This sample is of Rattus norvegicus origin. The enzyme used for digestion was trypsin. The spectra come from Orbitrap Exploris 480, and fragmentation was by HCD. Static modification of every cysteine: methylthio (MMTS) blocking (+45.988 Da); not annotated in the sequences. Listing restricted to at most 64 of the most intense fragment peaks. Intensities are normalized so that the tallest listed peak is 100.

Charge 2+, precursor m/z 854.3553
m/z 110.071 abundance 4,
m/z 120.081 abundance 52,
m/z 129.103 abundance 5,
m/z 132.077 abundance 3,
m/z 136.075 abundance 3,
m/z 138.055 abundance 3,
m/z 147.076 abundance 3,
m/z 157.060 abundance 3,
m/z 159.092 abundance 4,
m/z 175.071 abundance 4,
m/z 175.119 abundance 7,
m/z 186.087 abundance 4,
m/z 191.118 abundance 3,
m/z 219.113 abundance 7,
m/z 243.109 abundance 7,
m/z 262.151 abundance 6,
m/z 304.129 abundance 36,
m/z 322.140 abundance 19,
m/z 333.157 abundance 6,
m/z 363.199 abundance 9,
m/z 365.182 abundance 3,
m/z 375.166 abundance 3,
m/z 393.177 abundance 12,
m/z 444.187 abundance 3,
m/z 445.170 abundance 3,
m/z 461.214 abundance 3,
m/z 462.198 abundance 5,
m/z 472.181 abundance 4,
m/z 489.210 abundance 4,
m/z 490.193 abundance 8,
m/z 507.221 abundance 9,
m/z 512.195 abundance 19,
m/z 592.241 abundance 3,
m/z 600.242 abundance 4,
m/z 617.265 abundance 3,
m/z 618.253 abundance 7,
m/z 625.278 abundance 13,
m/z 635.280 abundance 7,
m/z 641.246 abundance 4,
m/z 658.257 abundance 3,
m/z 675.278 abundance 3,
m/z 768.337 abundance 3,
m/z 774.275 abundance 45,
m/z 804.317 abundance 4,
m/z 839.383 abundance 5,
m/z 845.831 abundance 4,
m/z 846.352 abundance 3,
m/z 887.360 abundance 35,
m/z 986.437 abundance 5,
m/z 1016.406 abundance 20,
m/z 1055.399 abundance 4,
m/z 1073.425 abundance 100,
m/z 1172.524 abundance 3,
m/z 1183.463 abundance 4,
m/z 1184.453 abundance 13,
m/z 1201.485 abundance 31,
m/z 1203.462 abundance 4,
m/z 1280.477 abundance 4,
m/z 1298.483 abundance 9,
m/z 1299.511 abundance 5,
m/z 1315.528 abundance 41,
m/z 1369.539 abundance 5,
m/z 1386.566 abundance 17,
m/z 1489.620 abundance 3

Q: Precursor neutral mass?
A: 1706.696 Da, found by subtracting 1.00728 from the m/z and multiplying the difference by 2.

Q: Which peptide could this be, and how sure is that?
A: SSFANQGEICLCTSR (very high)

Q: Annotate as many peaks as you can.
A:
  175.119 y1
  262.151 y2
  363.199 y3
  512.195 y4
  625.278 y5
  774.275 y6
  887.360 y7
  444.187 y7^2
  1016.406 y8
  1073.425 y9
  1201.485 y10
  1315.528 y11
  1386.566 y12
  175.071 b2
  322.140 b3
  393.177 b4
  507.221 b5
  635.280 b6
  1183.463 y10-H2O
  1184.453 y10-NH3
  592.241 y10-H2O^2
  1369.539 y12-NH3
  157.060 b2-H2O
  304.129 b3-H2O
  375.166 b4-H2O
  489.210 b5-H2O
  490.193 b5-NH3
  617.265 b6-H2O
  618.253 b6-NH3
  675.278 b7-NH3
  804.317 b8-NH3
  147.076 a2
  365.182 a4
  845.831 parent-NH3^2
  186.087 int(AN)
  191.118 int(FA-CO)
  219.113 int(FA)
  243.109 int(NQ)
  333.157 int(FAN)
  461.214 int(FANQ)
  120.081 immonium F

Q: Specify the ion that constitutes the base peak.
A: The peak at m/z 1073.425 is assigned to y9, which represents the last 9 residues (GEICLCTSR), charge 1+.